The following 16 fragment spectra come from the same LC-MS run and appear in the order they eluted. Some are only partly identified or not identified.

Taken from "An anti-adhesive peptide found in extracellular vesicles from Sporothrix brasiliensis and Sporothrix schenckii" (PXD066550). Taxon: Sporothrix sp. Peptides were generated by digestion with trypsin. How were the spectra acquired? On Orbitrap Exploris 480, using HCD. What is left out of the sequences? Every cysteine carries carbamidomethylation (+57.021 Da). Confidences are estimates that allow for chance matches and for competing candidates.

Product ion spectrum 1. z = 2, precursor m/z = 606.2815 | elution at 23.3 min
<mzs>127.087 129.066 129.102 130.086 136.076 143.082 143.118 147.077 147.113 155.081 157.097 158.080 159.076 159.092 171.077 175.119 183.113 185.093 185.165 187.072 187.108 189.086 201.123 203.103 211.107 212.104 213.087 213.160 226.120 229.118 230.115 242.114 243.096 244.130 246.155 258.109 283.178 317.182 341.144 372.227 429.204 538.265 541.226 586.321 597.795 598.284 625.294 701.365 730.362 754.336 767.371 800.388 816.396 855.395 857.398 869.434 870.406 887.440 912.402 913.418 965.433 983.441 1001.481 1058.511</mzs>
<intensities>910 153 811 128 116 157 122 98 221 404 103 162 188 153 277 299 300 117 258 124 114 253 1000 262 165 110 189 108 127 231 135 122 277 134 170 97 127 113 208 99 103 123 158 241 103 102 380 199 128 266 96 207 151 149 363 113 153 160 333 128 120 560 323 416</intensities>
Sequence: EVAGTESYEAR (prob. 99%)
Mass error: +1.5 ppm
Order taken from the database: E1-V2, Y8-E9
Peak identities: 136.08 is imm. Y | 175.12 is y1 | 201.12 is a2 | 211.11 is b2-H2O | 212.10 is internal-AGT-H2O | 229.12 is b2 | 230.12 is internal-AGT | 246.16 is y2 | 538.27 is y4 | 625.29 is y5 | 754.34 is y6 | 855.40 is y7 | 912.40 is y8 | 965.43 is y9-H2O | 983.44 is y9

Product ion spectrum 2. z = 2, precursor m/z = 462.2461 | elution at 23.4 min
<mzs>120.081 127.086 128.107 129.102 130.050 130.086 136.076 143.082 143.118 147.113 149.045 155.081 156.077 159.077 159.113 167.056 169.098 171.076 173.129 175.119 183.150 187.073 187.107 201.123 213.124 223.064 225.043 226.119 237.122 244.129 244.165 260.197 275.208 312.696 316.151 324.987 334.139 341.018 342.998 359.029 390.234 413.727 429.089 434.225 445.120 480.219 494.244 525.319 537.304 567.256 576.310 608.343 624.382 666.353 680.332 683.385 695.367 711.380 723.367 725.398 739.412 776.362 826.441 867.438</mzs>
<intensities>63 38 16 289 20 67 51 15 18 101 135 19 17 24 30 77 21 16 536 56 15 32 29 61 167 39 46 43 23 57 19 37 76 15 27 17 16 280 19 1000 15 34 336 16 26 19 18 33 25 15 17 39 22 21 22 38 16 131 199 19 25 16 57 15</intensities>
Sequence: SIDAFDKK (prob. 99%)
Mass error: +1.8 ppm
Order taken from the database: S1-I2
Peak identities: 120.08 is imm. F | 129.10 is y1-H2O | 130.09 is y1-NH3 | 147.11 is y1 | 173.13 is a2 | 201.12 is b2 | 275.21 is y2 | 316.15 is b3 | 334.14 is internal-DAF | 390.23 is y3 | 537.30 is y4 | 608.34 is y5 | 723.37 is y6

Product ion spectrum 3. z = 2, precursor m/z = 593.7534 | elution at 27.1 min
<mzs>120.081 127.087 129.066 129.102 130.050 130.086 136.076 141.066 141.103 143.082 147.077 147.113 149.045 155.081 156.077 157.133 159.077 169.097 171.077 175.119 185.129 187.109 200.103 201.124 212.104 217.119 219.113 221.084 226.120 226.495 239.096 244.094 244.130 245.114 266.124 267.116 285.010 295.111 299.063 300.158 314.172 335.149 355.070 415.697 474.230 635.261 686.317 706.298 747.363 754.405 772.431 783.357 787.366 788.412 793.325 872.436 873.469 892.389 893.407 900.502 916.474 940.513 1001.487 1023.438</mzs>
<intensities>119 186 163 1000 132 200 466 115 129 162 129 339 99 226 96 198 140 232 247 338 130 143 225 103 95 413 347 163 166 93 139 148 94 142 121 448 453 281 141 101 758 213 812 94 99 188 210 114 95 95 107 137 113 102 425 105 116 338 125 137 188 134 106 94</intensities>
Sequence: YMVSAGQDCR (prob. 99%)
Mass error: +1.3 ppm
Protein: U3 small nucleolar RNA-associated protein 7 (utp7, A0ABP0CNU7)
Order taken from the database: G6-D8
Peak identities: 136.08 is imm. Y | 175.12 is y1 | 267.12 is a2 | 295.11 is b2 | 335.15 is y2 | 635.26 is y5 | 706.30 is y6 | 793.33 is y7 | 892.39 is y8 | 1023.44 is y9

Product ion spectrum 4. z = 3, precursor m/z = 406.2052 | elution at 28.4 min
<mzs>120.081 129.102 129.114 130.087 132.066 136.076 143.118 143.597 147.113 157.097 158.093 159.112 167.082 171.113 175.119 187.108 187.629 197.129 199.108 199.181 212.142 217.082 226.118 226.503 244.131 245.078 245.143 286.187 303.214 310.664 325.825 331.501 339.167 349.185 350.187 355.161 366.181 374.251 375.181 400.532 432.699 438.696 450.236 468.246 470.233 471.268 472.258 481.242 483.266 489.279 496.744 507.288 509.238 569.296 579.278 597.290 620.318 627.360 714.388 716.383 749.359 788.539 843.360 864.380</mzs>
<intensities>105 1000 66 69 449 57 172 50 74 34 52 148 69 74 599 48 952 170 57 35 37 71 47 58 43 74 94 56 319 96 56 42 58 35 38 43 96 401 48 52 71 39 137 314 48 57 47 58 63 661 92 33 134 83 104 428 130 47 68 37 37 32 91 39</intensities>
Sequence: [Gln->pyro-Glu]-QLKDEMDAKR (prob. 99%)
Mass error: +1.6 ppm
Protein: Ribosomal protein L19 (RPL19B, A0ABP0BMC4)
Order taken from the database: Q1-L2
Peak identities: 129.11 is imm. R | 143.60 is y2-NH3(2+) | 158.09 is y1-NH3 | 175.12 is y1 | 187.63 is y3(2+) | 197.13 is a2 | 217.08 is internal-DE-CO | 244.13 is internal-KD | 245.08 is internal-DE | 245.14 is y4(2+) | 286.19 is y2-NH3 | 303.21 is y2 | 310.66 is y5(2+) | 331.50 is y8(3+) | 366.18 is y6-H2O(2+) | 374.25 is y3 | 375.18 is y6(2+) | 400.53 is parent-NH3(3+) | 432.70 is y7(2+) | 450.24 is b4-H2O | 468.25 is b4 | 471.27 is y4-H2O | 472.26 is y4-NH3 | 489.28 is y4 | 496.74 is y8(2+) | 569.30 is a5 | 579.28 is b5-H2O | 597.29 is b5 | 620.32 is y5 | 749.36 is y6 | 843.36 is b7 | 864.38 is y7

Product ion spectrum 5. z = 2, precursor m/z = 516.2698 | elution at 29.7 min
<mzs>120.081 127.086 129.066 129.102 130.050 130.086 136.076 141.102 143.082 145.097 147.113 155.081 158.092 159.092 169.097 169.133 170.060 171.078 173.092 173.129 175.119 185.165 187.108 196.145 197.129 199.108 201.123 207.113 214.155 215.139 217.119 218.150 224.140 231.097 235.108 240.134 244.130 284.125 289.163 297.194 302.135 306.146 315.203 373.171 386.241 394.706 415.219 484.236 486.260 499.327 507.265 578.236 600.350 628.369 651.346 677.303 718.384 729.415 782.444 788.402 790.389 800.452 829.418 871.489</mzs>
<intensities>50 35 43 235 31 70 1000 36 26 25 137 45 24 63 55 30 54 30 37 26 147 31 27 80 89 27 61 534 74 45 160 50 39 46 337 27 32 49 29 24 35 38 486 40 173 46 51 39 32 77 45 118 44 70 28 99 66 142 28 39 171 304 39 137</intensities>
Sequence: QILVCENR (prob. 90%)
Mass error: +2.0 ppm
Order taken from the database: Q1-I2, C5-E6
Peak identities: 158.09 is y1-NH3 | 175.12 is y1 | 214.16 is a2 | 224.14 is b2-H2O | 289.16 is y2 | 507.27 is parent-H2O(2+) | 578.24 is y4 | 677.30 is y5 | 790.39 is y6

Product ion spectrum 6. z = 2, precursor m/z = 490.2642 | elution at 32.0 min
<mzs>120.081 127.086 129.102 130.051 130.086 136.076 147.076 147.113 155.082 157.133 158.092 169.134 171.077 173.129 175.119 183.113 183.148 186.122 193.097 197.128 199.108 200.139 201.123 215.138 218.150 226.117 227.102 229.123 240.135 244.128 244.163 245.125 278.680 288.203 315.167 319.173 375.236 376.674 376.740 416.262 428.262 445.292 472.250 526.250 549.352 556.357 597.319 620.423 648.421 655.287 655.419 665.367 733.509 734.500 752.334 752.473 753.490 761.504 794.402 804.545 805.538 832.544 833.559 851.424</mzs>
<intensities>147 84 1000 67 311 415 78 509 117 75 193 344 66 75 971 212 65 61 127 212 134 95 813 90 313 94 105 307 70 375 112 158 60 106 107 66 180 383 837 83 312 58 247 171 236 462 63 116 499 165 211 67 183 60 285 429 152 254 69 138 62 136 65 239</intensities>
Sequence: KGETFELR (prob. 90%)
Mass error: +0.4 ppm
Order taken from the database: T4-E6
Peak identities: 120.08 is imm. F | 158.09 is y1-NH3 | 175.12 is y1 | 186.12 is b2 | 288.20 is y2 | 315.17 is b3 | 665.37 is y5 | 794.40 is y6 | 851.42 is y7

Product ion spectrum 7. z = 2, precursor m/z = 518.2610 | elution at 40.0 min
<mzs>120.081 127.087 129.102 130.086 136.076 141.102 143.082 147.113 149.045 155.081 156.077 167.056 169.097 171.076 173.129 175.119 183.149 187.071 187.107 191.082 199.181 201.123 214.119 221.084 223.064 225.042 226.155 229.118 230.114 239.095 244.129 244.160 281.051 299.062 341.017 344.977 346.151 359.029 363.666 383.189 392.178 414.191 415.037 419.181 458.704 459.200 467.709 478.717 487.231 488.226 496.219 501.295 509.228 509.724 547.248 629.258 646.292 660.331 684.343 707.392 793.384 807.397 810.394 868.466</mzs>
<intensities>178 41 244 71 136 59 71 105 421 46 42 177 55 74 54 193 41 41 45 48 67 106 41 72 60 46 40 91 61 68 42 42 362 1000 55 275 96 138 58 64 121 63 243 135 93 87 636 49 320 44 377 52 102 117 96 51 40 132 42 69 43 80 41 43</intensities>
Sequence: VEFIAGEDR (prob. 90%)
Mass error: +4.0 ppm
Order taken from the database: V1-E2, A5-G6, E7-D8
Peak identities: 120.08 is imm. F | 175.12 is y1 | 201.12 is a2 | 229.12 is b2 | 419.18 is y3 | 547.25 is y5 | 660.33 is y6 | 807.40 is y7

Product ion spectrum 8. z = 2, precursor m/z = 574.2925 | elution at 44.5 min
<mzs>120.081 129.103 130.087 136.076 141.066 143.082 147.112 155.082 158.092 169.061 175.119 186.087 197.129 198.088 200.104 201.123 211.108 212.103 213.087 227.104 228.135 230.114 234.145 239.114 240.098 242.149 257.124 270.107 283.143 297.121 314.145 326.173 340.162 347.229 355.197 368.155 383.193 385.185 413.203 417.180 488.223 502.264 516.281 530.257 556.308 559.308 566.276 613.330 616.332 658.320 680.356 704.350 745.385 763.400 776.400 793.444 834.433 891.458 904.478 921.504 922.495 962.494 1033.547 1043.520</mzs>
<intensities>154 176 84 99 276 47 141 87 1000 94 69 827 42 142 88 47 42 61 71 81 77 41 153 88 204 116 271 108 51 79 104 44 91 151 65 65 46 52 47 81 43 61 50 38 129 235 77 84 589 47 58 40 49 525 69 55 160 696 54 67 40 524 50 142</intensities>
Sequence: NAAGAFGPDLSK (prob. 99%)
Mass error: +3.1 ppm
Order taken from the database: N1-A2, P8-D9
Peak identities: 120.08 is imm. F | 129.10 is y1-H2O | 130.09 is y1-NH3 | 143.08 is internal-AA | 147.11 is y1 | 155.08 is internal-GP | 158.09 is a2 | 169.06 is b2-NH3 | 186.09 is b2 | 200.10 is internal-AAG | 201.12 is internal-LS | 213.09 is internal-PD | 234.15 is y2 | 239.11 is b3-H2O | 240.10 is b3-NH3 | 257.12 is b3 | 270.11 is internal-GPD | 297.12 is b4-NH3 | 314.15 is b4 | 326.17 is internal-PDL | 347.23 is y3 | 368.16 is b5-NH3 | 383.19 is internal-GPDL | 385.19 is b5 | 413.20 is internal-PDLS | 417.18 is internal-FGPD | 559.31 is y5 | 616.33 is y6 | 745.39 is y7-H2O | 763.40 is y7 | 834.43 is y8 | 891.46 is y9 | 962.49 is y10

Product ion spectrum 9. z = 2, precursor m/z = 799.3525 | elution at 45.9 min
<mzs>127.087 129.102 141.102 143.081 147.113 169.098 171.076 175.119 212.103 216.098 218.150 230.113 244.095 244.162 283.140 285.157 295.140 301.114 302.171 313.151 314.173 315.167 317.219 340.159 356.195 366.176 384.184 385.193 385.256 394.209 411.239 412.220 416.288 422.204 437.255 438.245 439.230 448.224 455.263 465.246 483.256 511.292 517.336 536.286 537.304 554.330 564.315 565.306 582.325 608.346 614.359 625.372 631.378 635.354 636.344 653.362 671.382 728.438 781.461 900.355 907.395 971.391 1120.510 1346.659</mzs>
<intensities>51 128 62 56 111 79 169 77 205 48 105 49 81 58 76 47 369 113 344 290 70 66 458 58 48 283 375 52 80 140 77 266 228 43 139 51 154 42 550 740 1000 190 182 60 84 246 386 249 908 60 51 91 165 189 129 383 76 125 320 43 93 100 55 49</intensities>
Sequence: DQGLNVAM[Oxidation]MADSSSR (prob. 50%) / DQGLNVAMM[Oxidation]ADSSSR (prob. 40%)
The site of the modification is ambiguous.
Protein: V-type proton ATPase catalytic subunit A (VMA1, A0ABP0DBY9)
Peak identities, assuming the first: 175.12 is y1 | 216.10 is a2 | 244.10 is b2 | 301.11 is b3 | 900.36 is y8 | 907.40 is y9-CH4SO | 971.39 is y9 | 1120.51 is y11-CH4SO

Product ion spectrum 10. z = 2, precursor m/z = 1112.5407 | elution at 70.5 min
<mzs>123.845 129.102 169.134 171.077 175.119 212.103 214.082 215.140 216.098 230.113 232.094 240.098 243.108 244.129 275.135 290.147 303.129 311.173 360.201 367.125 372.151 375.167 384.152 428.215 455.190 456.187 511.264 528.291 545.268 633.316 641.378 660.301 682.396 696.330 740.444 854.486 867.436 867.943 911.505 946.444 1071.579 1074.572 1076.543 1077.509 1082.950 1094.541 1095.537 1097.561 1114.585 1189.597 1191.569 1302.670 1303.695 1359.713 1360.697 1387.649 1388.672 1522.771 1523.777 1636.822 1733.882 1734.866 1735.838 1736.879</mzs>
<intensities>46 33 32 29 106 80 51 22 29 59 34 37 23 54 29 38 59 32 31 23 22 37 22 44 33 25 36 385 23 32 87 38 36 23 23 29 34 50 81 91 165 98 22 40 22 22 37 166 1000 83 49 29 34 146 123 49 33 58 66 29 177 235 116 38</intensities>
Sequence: SSGASTPNYGLDYGNVLPAGQR (prob. 99%)
Mass error: +5.0 ppm
Order taken from the database: S1-G3, S5-T6, P18-A19, G20-Q21
Peak identities: 175.12 is y1 | 214.08 is b3-H2O | 216.10 is internal-SGA | 232.09 is b3 | 275.14 is a4 | 303.13 is b4 | 360.20 is y3 | 372.15 is b5-H2O | 375.17 is internal-PNY | 511.26 is y5-NH3 | 528.29 is y5 | 641.38 is y6 | 660.30 is internal-PNYGLD | 740.44 is y7 | 854.49 is y8 | 867.44 is y16(2+) | 867.94 is y16(2+) 13C | 911.51 is y9 | 1074.57 is y10 | 1189.60 is y11 | 1302.67 is y12 | 1359.71 is y13 | 1522.77 is y14 | 1523.78 is y14 13C | 1636.82 is y15 | 1733.88 is y16

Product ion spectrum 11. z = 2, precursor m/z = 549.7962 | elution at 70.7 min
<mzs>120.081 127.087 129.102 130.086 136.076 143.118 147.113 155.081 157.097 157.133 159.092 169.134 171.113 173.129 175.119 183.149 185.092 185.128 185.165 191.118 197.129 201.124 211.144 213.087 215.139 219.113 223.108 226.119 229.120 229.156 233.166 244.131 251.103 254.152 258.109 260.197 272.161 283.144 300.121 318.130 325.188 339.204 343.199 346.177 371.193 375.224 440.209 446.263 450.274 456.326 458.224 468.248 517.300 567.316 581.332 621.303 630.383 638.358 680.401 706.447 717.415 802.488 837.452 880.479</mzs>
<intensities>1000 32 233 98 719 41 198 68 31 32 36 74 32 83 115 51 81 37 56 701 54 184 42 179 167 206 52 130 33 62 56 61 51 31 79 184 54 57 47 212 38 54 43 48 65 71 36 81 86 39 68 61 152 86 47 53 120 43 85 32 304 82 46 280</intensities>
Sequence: AFYSLAADIK (prob. 99%)
Mass error: +1.9 ppm
Protein: GTP-binding protein (SEC4, A0ABP0C927)
Order taken from the database: A1-F2
Peak identities: 120.08 is imm. F | 129.10 is y1-H2O | 130.09 is y1-NH3 | 136.08 is imm. Y | 147.11 is y1 | 157.13 is internal-LA-CO | 173.13 is internal-SL-CO | 185.13 is internal-LA | 191.12 is a2 | 201.12 is internal-SL | 219.11 is b2 | 223.11 is internal-YS-CO | 229.12 is internal-DI | 251.10 is internal-YS | 254.15 is internal-SLA-H2O | 258.11 is internal-AAD | 260.20 is y2 | 272.16 is internal-SLA | 343.20 is internal-SLAA | 371.19 is internal-LAAD | 375.22 is y3 | 446.26 is y4 | 517.30 is y5 | 630.38 is y6 | 717.42 is y7 | 880.48 is y8

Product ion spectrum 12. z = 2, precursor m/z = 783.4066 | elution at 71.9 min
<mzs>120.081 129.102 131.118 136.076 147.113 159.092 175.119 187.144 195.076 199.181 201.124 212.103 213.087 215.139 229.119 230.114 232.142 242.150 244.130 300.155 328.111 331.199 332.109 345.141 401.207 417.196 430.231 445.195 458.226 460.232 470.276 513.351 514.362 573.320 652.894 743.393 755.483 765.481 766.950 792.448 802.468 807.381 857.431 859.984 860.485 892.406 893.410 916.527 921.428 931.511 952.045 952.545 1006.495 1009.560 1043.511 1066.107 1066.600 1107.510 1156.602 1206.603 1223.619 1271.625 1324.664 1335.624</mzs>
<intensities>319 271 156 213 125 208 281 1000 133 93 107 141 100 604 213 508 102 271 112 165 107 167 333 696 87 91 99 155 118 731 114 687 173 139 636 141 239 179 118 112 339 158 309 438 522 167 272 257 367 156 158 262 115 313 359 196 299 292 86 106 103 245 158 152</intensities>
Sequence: IQTYEGTAIEALEK (prob. 90%)
Mass error: +0.1 ppm
Order taken from the database: I1-Q2, Y4-E5, G6-E13
Peak identities: 129.10 is y1-H2O | 136.08 is imm. Y | 147.11 is y1 | 242.15 is b2 | 931.51 is y9 | 1223.62 is y11 | 1324.66 is y12

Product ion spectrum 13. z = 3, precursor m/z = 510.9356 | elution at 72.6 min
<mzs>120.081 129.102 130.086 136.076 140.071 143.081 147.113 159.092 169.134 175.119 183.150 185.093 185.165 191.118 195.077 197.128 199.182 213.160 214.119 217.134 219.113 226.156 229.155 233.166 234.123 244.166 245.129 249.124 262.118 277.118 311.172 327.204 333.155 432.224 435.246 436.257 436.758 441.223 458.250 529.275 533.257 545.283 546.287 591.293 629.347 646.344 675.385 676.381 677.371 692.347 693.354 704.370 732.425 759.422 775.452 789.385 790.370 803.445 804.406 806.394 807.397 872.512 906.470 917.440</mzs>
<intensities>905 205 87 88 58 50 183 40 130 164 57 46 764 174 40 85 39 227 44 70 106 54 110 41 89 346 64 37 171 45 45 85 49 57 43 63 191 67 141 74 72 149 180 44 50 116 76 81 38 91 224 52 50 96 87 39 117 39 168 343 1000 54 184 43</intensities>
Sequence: QTDGFLHQLASSVK (prob. 60%) / something unlisted (prob. 40%)
Peak identities: 120.08 is imm. F | 129.10 is y1-H2O | 130.09 is y1-NH3 | 147.11 is y1 | 229.16 is y2-NH3 | 435.25 is y8(2+) | 591.29 is b11-NH3(2+) | 693.35 is y13-NH3(2+) | 732.43 is y7
Probable second peptide in the scan: LVNFSPWR [z=2] - 175.12 is y1 | 213.16 is b2 | 327.20 is b3 | 458.25 is y3 | 545.28 is y4 | 692.35 is y5 | 806.39 is y6

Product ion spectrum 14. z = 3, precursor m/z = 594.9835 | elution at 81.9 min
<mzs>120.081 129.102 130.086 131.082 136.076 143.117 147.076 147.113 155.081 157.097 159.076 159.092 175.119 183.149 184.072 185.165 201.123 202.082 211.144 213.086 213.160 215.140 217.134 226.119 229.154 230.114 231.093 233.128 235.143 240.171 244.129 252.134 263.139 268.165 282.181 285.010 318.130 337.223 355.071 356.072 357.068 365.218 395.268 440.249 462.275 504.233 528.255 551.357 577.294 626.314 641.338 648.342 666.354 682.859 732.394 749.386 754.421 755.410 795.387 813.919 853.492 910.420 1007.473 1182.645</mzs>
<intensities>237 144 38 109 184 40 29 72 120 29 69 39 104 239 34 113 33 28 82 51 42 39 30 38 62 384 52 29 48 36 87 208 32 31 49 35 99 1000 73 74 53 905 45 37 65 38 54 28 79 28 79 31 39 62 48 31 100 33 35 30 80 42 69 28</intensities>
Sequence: SANSAGLTDIVLLSEHR (prob. 90%)
Mass error: +0.8 ppm
Order taken from the database: S1-A2, N3-L7, T8-I10, S14-H16
Peak identities: 131.08 is a2 | 159.08 is b2 | 175.12 is y1 | 528.26 is y4 | 641.34 is y5 | 754.42 is y6 | 853.49 is y7 | 1182.65 is y10

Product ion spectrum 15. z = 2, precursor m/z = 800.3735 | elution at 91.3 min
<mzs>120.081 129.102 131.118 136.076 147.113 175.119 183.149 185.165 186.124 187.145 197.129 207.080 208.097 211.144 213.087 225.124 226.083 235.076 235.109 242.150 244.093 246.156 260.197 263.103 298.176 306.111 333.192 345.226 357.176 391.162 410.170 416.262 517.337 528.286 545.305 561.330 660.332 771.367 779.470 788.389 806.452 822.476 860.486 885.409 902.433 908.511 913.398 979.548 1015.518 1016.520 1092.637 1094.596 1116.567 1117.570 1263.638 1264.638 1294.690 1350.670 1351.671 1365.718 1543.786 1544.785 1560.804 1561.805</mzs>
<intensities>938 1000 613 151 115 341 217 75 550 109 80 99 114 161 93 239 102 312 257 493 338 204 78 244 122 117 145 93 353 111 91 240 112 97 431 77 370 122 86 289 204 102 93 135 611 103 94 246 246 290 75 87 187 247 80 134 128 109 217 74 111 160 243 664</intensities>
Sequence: DNM[Oxidation]ESFWLAETLK (prob. 90%)
Mass error: +2.4 ppm
Order taken from the database: D1-E4, S5-F6, W7-L8, A9-T11
Peak identities: 120.08 is imm. F | 129.10 is y1-H2O | 147.11 is y1 | 260.20 is y2 | 561.33 is y5 | 860.49 is y7 | 1094.60 is y9

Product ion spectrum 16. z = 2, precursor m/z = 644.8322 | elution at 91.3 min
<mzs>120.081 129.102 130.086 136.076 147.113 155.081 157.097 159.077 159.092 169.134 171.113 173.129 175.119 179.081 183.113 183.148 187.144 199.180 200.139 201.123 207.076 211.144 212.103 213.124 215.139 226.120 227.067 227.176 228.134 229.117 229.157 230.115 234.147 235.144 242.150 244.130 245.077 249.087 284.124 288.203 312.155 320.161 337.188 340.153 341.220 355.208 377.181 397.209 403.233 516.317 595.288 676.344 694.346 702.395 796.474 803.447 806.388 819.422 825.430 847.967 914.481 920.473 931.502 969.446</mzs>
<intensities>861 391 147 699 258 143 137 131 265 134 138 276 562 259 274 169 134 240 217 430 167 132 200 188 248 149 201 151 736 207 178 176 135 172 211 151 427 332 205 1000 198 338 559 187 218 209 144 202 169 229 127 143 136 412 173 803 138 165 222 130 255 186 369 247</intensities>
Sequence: EDLQTWLDLR (prob. 99%)
Mass error: +3.0 ppm
Order taken from the database: E1-D2
Peak identities: 159.09 is imm. W | 175.12 is y1 | 227.07 is b2-H2O | 245.08 is b2 | 288.20 is y2 | 340.15 is b3-H2O | 403.23 is y3 | 516.32 is y4 | 702.40 is y5 | 803.45 is y6 | 914.48 is y7-NH3 | 931.50 is y7